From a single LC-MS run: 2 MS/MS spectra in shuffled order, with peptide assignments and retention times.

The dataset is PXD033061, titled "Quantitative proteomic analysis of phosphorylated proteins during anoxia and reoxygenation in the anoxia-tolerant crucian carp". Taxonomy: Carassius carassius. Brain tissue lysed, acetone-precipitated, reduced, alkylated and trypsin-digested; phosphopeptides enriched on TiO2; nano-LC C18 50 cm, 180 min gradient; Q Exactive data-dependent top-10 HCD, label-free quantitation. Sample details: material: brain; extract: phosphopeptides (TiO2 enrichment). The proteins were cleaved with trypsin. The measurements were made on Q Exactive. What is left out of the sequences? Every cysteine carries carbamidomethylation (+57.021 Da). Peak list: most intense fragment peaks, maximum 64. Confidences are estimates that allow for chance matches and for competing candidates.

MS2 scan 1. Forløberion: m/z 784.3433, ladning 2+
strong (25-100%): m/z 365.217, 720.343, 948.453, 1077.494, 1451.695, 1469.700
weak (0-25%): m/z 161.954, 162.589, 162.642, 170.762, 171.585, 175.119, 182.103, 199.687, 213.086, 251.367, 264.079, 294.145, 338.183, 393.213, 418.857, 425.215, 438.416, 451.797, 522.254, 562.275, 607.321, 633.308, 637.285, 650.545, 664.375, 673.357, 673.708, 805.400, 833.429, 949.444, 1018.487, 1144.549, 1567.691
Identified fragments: 720.34 is y6, 1077.49 is y9, 948.45 is y8, 637.29 is b6-H3PO4, 833.43 is y7, 562.28 is y4, 393.21 is b4-H3PO4, 425.22 is y3, 633.31 is y5, 175.12 is y1, 522.25 is b5-H3PO4, 338.18 is y2, 294.15 is b3-H3PO4
Peptide call: (pyro)-QLS(ph)VEDLSAHSYR, confident, 99%
tR = 104.4 min

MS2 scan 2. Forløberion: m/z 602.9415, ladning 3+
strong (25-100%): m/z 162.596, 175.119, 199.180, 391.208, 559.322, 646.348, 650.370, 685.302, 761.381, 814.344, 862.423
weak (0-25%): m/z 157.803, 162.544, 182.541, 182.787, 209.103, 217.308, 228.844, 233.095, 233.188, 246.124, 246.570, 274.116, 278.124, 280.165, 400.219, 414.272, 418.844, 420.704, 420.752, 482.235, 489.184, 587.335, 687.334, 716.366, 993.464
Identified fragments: 646.35 is y6, 559.32 is y5, 761.38 is y7, 391.21 is b4-H3PO4, 814.34 is b7, 862.42 is y8, 175.12 is y1, 685.30 is b6, 716.37 is y13(2+), 993.46 is y9, 280.17 is y5(2+), 209.10 is b2, 489.18 is b4, 587.34 is b6-H3PO4, 233.10 is int(MT), 278.12 is b3-H3PO4
Peptide call: HAS(ph)LPVEMTDSPSSLR, confident, 99%
tR = 77.7 min